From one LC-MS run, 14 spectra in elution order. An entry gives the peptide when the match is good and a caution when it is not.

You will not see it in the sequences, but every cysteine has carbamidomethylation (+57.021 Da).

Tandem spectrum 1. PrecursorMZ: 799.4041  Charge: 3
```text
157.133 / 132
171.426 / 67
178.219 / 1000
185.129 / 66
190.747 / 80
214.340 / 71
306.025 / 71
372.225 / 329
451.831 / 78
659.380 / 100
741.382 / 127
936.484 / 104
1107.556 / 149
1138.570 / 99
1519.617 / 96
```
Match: AISEAQESVTK(gg)TTNYSTVPQK, probability 90%
Bonds covered: 6 of 20
Taxon: Homo sapiens
Assignments: 372.225 [y3], 659.380 [y6], 936.484 [y8], 1138.570 [y10], 741.382 [y12++], 185.129 [b2], 157.133 [a2]

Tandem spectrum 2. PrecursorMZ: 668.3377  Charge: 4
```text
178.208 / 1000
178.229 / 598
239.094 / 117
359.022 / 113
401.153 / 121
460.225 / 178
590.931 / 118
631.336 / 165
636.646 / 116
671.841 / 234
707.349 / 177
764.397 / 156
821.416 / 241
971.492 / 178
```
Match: TK(gg)CLLNNADLAPHHPKDPVEMR, probability 60%
Assignments: 631.336 [y5], 971.492 [y8], 671.841 [y11++], 707.349 [y12++], 821.416 [y14++]

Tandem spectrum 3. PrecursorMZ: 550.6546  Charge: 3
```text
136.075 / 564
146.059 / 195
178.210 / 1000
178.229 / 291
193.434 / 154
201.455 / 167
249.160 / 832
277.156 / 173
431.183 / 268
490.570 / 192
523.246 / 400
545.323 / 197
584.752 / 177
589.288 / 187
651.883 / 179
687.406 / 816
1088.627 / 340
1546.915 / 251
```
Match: YIATITDKELLK(gg)K, probability 55%; or YIATITDK(gg)ELLKK, probability 25%; or YIATITDKELLKK(gg), probability 5%
Same sequence; the site is what is uncertain.
Taxon: Homo sapiens
Assignments (first sequence): 1088.627 [y8], 651.883 [y10++], 687.406 [y11++], 277.156 [b2], 249.160 [a2], 136.075 [imm(Y)]

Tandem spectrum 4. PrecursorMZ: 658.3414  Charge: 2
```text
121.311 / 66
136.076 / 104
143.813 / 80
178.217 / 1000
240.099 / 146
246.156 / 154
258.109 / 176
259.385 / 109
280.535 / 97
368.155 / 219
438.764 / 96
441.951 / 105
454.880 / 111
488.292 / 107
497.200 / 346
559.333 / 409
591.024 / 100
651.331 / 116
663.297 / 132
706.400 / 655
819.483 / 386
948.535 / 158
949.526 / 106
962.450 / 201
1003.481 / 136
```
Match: (pyro)-QQQELFAK(gg)AR, probability 99%
Bonds covered: 7 of 9
Taxon: Homo sapiens
Assignments: 246.156 [y2], 488.292 [y3], 559.333 [y4], 706.400 [y5], 819.483 [y6], 948.535 [y7], 240.099 [b2], 368.155 [b3], 497.200 [b4], 258.109 [internal-QE]

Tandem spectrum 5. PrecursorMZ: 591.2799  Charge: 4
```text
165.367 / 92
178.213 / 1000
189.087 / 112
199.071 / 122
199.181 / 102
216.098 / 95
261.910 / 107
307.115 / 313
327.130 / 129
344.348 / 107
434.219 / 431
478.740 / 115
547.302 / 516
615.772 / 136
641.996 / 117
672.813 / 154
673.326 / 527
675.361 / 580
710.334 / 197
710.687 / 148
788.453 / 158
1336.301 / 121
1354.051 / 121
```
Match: DTQPPDGKSK(gg)DCMLQIVCR, probability 45%; or DTQPPDGK(gg)SKDCMLQIVCR, probability 45%
Same sequence; the site is what is uncertain.
Taxon: Homo sapiens
Assignments (first sequence): 434.219 [y3], 547.302 [y4], 675.361 [y5], 788.453 [y6], 673.326 [y16+++], 710.334 [y10-NH3++], 199.071 [b2-H2O], 327.130 [b3-H2O], 189.087 [a2]

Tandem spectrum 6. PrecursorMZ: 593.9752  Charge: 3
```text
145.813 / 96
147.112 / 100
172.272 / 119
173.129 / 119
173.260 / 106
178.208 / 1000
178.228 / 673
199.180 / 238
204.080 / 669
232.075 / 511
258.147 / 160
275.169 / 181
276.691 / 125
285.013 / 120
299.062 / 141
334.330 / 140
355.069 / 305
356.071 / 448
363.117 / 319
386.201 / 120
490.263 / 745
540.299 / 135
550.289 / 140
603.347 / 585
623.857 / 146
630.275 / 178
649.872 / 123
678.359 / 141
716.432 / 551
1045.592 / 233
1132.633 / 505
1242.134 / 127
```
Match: CAMTALSSK(gg)LISQQK, probability 99%
Bonds covered: 9 of 14
Taxon: Homo sapiens
Assignments: 147.112 [y1], 275.169 [y2], 490.263 [y4], 603.347 [y5], 716.432 [y6], 1045.592 [y8], 1132.633 [y9], 232.075 [b2], 363.117 [b3], 258.147 [y2-NH3], 386.201 [y3-NH3], 649.872 [y11-H2O++], 630.275 [b6-H2O], 204.080 [a2]

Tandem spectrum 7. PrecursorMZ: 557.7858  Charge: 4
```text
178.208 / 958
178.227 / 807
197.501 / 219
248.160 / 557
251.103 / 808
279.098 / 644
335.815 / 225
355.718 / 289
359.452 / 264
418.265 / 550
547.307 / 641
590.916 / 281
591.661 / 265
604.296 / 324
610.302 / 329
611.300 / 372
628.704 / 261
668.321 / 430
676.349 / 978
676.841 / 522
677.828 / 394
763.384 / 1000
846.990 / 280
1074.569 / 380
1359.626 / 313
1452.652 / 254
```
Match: DYIQK(gg)HPELNISEEGITK, probability 90%
Bonds covered: 7 of 17
Taxon: Homo sapiens
Assignments: 248.160 [y2], 418.265 [y4], 547.307 [y5], 676.349 [y6], 763.384 [y7], 279.098 [b2], 676.841 [b10++], 604.296 [b14+++], 611.300 [b9-NH3++], 668.321 [b10-NH3++], 251.103 [a2]

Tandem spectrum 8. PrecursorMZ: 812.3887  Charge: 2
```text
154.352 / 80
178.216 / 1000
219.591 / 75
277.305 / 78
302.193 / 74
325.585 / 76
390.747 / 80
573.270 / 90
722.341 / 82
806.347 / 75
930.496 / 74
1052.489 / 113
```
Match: (pyro)-QAINYSK(gg)SLDMEK, probability 55%
Assignments: 722.341 [y6], 573.270 [b5]

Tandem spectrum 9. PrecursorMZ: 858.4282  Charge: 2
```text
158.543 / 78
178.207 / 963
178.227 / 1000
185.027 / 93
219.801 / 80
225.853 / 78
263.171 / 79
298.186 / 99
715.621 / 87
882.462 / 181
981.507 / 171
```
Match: DVYDK(gg)VDYLSSLGK, probability 60%
Assignments: 882.462 [y8], 981.507 [y9]

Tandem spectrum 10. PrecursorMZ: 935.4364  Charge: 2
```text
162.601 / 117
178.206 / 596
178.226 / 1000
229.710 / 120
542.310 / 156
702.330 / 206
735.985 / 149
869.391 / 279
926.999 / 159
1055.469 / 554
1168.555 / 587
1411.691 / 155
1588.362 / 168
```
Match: DGTWK(gg)LWDTDVEYK, probability 60%
Assignments: 869.391 [y7], 1055.469 [y8], 1168.555 [y9], 702.330 [b5], 542.310 [internal-WK(gg)L]

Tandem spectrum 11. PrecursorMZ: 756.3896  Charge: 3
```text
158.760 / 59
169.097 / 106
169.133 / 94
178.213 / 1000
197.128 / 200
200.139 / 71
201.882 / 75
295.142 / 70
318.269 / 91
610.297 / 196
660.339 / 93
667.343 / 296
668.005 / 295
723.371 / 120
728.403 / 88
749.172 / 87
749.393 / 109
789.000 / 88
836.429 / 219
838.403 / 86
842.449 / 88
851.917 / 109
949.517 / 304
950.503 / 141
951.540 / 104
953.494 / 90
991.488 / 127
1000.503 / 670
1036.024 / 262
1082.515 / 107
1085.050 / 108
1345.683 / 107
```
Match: VPAPSIEDICHVLSTVCK(gg)K, probability 95%; or VPAPSIEDICHVLSTVCKK(gg), probability 5%
Same sequence; the site is what is uncertain.
Bonds covered: 10 of 18
Taxon: Homo sapiens
Assignments (first sequence): 749.393 [y5], 836.429 [y6], 949.517 [y7], 1345.683 [y10], 851.917 [y13++], 1000.503 [y16++], 1036.024 [y17++], 723.371 [y18+++], 197.128 [b2], 1082.515 [b10], 610.297 [b11++], 991.488 [y16-H2O++], 169.133 [a2], 169.097 [internal-PA]

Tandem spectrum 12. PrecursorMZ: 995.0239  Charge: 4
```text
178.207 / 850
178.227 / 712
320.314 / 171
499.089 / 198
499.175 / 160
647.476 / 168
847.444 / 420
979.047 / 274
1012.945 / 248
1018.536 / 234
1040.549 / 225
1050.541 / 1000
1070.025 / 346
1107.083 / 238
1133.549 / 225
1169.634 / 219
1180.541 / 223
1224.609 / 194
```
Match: DTIVLLCKPEPELNAAIPSANPAK(gg)TM(ox)QGSEVVNVLK, probability 40%; or DTIVLLCKPEPELNAAIPSANPAKTM(ox)QGSEVVNVLK(gg), probability 20%
Same sequence; the site is what is uncertain.
Assignments (first sequence): 1050.541 [y19++], 1107.083 [y20++], 1169.634 [b10], 847.444 [b15++], 1018.536 [y19-CH4SO++]

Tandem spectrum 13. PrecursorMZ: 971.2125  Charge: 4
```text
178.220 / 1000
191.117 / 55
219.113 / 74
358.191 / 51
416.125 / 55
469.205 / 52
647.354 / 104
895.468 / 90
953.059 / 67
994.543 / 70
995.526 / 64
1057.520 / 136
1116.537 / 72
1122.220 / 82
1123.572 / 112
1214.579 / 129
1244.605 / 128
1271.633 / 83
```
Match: AFNSVDPTFDNSVPSKSEAK(gg)DNFFEVFTPVFER, probability 30%; or AFNSVDPTFDNSVPSK(gg)SEAKDNFFEVFTPVFER, probability 30%
Same sequence; the site is what is uncertain.
Assignments (first sequence): 647.354 [y5], 895.468 [y7], 994.543 [y8], 1123.572 [y9], 1244.605 [y20++], 219.113 [b2], 191.117 [a2]

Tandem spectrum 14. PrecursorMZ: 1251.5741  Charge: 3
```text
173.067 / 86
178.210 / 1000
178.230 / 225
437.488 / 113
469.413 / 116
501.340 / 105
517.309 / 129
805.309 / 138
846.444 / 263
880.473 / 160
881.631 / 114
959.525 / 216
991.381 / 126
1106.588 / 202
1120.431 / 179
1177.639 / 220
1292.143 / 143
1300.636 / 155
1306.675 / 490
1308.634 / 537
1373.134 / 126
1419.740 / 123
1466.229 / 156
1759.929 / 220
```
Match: GFTDADNTWEPEENLDCPELIEAFLNSQK(gg)AGK, probability 85%; or GFTDADNTWEPEENLDCPELIEAFLNSQKAGK(gg), probability 5%
Same sequence; the site is what is uncertain.
Bonds covered: 7 of 31
Taxon: Homo sapiens
Assignments (first sequence): 517.309 [y4], 846.444 [y7], 959.525 [y8], 1106.588 [y9], 1177.639 [y10], 1306.675 [y11], 1308.634 [y22++], 805.309 [b8-NH3], 991.381 [b9-NH3], 1120.431 [b10-NH3]

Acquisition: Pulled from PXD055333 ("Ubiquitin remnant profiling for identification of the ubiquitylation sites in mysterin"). Sample organism: Homo sapiens. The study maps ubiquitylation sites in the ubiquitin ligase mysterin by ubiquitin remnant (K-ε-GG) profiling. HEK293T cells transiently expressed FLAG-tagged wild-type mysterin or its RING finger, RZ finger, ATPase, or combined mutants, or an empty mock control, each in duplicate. Experimental condition: strain: HEK293T; material: cells; extract: K-ε-GG ubiquitin remnant peptide enrichment. Cleaved with trypsin. The spectra come from Orbitrap Fusion Lumos, and fragmentation was by HCD.